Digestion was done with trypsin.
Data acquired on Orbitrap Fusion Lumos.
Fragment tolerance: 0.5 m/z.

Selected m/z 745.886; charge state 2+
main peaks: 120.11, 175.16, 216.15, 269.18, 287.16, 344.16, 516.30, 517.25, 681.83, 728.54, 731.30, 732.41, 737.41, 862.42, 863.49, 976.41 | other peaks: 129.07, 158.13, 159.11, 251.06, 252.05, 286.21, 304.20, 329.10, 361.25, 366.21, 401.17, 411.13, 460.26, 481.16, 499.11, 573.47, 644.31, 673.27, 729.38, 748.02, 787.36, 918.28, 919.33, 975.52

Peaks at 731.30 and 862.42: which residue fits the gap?
Here the gap is 131.12, a match for methionine (M) with its residue mass of 131.04.

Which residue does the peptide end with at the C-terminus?
R, that is, arginine.

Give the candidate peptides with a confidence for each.
ERDDLMSALVSVR
Estimated probability: 0.99

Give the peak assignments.
y1: 175.16
y3: 361.25
y4: 460.26
y5: 573.47
y6: 644.31
y7: 731.30
y7++: 366.21
y8: 862.42
y9: 975.52
y12++: 681.83
b2: 286.21
b3: 401.17
b4: 516.30
b8: 918.28
y1-NH3: 158.13
y3-NH3: 344.16
b2-NH3: 269.18
b4-NH3: 499.11
b4 isotope: 517.25

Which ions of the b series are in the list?
b2, b3, b4 and b8.